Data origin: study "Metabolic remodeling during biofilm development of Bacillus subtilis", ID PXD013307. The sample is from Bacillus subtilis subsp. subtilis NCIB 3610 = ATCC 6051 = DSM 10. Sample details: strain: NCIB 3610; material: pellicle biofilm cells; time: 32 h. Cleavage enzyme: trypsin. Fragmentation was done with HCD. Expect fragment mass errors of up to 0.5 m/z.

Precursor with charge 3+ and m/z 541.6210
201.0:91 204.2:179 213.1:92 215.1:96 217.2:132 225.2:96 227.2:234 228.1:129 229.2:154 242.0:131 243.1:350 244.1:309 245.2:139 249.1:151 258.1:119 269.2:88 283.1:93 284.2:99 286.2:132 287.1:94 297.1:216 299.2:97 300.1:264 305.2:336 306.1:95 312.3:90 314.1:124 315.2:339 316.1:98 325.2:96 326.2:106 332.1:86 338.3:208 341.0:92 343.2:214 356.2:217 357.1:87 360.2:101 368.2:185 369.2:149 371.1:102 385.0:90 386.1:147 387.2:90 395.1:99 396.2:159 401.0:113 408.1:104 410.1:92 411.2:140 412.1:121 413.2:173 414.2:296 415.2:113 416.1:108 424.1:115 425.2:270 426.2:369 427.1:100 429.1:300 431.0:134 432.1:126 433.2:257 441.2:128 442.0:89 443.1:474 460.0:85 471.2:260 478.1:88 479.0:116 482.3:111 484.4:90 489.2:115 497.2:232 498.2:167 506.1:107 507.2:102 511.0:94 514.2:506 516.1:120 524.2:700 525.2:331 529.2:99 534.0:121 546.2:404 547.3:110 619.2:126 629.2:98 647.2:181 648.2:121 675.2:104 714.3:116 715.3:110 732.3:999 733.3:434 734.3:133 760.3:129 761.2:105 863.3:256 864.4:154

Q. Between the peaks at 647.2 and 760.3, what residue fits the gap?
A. With a residue mass of 113.1, leucine or isoleucine (L/I) matches the gap of 113.1.

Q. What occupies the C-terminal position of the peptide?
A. Lysine, K.

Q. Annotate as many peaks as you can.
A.
mz,ion
227.2,b2+
305.2,y3+
356.2,b3+
433.2,y4+
546.2,y5+
547.3,y5+ iso1
647.2,b6+
732.3,y7+
733.3,y7+ iso1
760.3,b7+
863.3,y8+
864.4,y8+ iso1

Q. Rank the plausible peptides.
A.
1. LLEFSGLMGELQTGK - 99%

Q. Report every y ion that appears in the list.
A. y3, y4, y5, y7 and y8.